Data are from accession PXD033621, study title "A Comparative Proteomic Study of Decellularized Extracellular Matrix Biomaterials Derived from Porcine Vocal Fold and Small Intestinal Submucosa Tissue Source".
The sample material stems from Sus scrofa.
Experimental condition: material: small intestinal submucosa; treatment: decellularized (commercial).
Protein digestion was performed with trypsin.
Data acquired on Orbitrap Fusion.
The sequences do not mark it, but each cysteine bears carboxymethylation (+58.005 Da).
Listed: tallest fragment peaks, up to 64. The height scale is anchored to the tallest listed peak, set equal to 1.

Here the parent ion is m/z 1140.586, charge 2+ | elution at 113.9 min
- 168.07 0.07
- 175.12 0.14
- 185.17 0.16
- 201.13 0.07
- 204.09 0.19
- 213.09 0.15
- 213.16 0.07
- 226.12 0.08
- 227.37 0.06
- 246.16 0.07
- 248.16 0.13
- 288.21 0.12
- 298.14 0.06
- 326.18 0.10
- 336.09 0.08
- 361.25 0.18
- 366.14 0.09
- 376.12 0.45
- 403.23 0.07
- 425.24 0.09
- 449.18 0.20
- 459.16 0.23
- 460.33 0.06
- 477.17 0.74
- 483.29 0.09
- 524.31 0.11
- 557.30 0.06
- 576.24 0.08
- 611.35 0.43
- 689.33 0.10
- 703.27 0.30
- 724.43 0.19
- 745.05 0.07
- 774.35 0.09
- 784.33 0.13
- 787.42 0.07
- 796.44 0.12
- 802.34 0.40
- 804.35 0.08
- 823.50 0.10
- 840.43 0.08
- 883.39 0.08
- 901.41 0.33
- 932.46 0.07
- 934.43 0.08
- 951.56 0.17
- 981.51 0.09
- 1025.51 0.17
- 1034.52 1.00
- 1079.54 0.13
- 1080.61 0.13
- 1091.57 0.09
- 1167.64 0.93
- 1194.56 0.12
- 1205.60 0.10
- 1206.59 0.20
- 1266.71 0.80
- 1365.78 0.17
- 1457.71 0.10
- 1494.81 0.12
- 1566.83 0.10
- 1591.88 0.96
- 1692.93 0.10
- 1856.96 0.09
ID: LVPDM[+31.9898]TPEVVSEQVISYLTK (probable)
Mods: dioxidation on M5
Calculated monoisotopic mass: 2279.1607 Da
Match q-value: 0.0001
Residues the ladder does not order: L1-V2, P3-D4, T19-K20
Ion assignments: a(2) 185.17, internal-IS 201.13, internal-PD 213.09, b(2) 213.16, y(2) 248.16, internal-PEV 326.18, y(3) 361.25, internal-PDM[+31.9898] 376.12, b(4) 425.24, internal-PDM[+31.9898]T 477.17, y(4) 524.31, y(5) 611.35, b(6) 689.33, internal-PDM[+31.9898]TPE 703.27, y(6) 724.43, y(14)^2+ 796.44, y(7) 823.50, y(8) 951.56, y(18)-H2O^2+ 1025.51, y(18)^2+ 1034.52, y(9) 1080.61, y(10) 1167.64, y(11) 1266.71, y(12) 1365.78, b(13) 1457.71, y(13) 1494.81, y(14) 1591.88, y(15) 1692.93